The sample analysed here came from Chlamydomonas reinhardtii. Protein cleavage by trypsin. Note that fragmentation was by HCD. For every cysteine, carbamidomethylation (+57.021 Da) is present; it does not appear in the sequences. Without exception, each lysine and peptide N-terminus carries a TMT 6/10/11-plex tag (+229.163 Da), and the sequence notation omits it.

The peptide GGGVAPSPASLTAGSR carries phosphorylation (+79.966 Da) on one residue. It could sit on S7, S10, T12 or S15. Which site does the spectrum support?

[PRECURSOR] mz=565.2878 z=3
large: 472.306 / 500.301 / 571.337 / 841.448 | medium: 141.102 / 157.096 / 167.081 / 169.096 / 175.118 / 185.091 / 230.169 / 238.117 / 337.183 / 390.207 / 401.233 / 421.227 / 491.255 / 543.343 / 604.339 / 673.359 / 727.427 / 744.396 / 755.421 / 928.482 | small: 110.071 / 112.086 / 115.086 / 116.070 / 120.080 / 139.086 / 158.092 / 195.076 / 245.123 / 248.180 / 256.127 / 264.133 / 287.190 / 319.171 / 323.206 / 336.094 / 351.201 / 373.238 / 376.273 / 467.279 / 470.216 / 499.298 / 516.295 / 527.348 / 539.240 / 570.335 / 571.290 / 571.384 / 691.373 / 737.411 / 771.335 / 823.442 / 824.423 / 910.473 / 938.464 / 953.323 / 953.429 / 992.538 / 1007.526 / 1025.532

The ions y5 at 491.255 and y6 at 604.339 fit S10 and not T12. The assignment to S10 agrees with y9^2 at 470.216, b7 at 755.421 and y7 at 771.335, while the assignment to S7 does not. The ions y4 at 390.207, y5 at 491.255 and y6 at 604.339 fit S10 and not S15. site: S10 | peptide: GGGVAPSPAS(ph)LTAGSR.

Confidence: 0.99
Identified fragments: y1 at 175.12 | y3 at 319.17 | y4 at 390.21 | y5 at 491.26 | y6 at 604.34 | y7 at 771.34 | y9^2 at 470.22 | b1 at 287.19 | b3 at 401.23 | b4 at 500.30 | b5 at 571.34 | b7 at 755.42 | y1-17 at 158.09 | y2-17 at 245.12 | y7-98 at 673.36 | y7-98^2 at 337.18 | y8-98 at 744.40 | y9-98 at 841.45 | y9-98^2 at 421.23 | y10-98 at 928.48 | y11-98 at 1025.53 | b7-18 at 737.41 | b10-98 at 992.54 | a3 at 373.24 | a4 at 472.31 | a5 at 543.34 | a7 at 727.43 | int(AP-28) at 141.10 | int(GV) at 157.10 | int(PS-18) at 167.08 | int(AP) at 169.10 | int(PS) at 185.09 | int(APS-18) at 238.12 | int(APS) at 256.13 | int(PAS(ph)) at 336.09 | imm R-17 at 112.09 | intact tag at 230.17